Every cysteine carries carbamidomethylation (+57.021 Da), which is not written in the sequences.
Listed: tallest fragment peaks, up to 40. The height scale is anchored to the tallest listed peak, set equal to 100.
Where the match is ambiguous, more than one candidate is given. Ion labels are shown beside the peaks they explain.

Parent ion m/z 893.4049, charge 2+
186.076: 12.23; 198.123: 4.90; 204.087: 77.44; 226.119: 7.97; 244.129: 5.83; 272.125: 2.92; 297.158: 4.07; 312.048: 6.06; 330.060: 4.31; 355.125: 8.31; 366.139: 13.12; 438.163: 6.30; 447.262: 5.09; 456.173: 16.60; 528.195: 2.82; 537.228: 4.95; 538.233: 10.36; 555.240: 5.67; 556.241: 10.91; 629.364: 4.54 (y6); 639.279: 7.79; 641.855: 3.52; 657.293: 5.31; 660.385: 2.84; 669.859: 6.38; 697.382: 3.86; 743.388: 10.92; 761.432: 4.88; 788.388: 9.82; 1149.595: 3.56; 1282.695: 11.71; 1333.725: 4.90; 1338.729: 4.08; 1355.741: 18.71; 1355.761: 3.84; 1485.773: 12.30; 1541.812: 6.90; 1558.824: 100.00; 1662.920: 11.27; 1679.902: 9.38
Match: [-17.0265]-QNTVGCGAEGAEPQGVTK, probability 0.60 / none of these, probability 0.40
Measured neutral mass: 1784.795 Da

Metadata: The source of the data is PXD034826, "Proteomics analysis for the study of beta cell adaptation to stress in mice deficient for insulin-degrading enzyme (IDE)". Species sampled: Mus musculus. Sample conditions: strain: NOD; material: pancreatic islets. Peptides were produced with trypsin as the protease. What were the spectra measured on? timsTOF. Peaks come from MaxQuant's processed lists, in which most multiply charged fragments are given as 1+.